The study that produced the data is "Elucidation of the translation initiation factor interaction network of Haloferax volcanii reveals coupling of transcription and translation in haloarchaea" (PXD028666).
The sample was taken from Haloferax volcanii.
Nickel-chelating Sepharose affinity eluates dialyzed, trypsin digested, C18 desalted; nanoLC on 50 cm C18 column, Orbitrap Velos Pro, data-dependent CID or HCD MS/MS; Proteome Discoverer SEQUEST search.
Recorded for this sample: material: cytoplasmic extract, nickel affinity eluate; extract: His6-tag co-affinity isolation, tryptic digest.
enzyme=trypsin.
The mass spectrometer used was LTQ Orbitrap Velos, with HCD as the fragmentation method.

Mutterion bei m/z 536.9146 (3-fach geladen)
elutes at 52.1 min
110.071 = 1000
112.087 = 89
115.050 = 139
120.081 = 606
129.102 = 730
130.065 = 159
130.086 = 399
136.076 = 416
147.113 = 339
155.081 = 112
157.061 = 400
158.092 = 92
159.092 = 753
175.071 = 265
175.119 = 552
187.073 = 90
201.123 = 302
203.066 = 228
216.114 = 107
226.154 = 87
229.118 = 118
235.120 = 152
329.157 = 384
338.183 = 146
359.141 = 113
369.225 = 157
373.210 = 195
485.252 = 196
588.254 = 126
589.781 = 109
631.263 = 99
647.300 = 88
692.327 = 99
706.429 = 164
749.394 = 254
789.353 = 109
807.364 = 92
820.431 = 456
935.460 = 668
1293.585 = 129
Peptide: SDIDGWDAGRYPEK
Confidence: 0.99
Molecular formula: C70H101N19O25
Calculated mass: 1607.7216 Da
Precursor error: +0.2 ppm
Share of listed intensity explained: 53%
Bond coverage: 8 of 13
Matched peaks:
110.071 = 1000 "n/a"
112.087 = 89 "immonium R-NH3"
115.050 = 139 "n/a"
120.081 = 606 "n/a"
129.102 = 730 "y1-H2O"
130.065 = 159 "n/a"
130.086 = 399 "y1-NH3"
136.076 = 416 "immonium Y"
147.113 = 339 "y1"
155.081 = 112 "n/a"
157.061 = 400 "n/a"
158.092 = 92 "n/a"
159.092 = 753 "immonium W"
175.071 = 265 "a2"
175.119 = 552 "n/a"
187.073 = 90 "internal DA"
201.123 = 302 "internal DI-CO"
203.066 = 228 "b2"
216.114 = 107 "n/a"
226.154 = 87 "n/a"
229.118 = 118 "internal DI"
235.120 = 152 "n/a"
329.157 = 384 "n/a"
338.183 = 146 "n/a"
359.141 = 113 "n/a"
369.225 = 157 "n/a"
373.210 = 195 "y3"
485.252 = 196 "n/a"
588.254 = 126 "n/a"
589.781 = 109 "y10^2"
631.263 = 99 "n/a"
647.300 = 88 "y11^2"
692.327 = 99 "n/a"
706.429 = 164 "n/a"
749.394 = 254 "y6"
789.353 = 109 "n/a"
807.364 = 92 "n/a"
820.431 = 456 "y7"
935.460 = 668 "y8"
1293.585 = 129 "y11"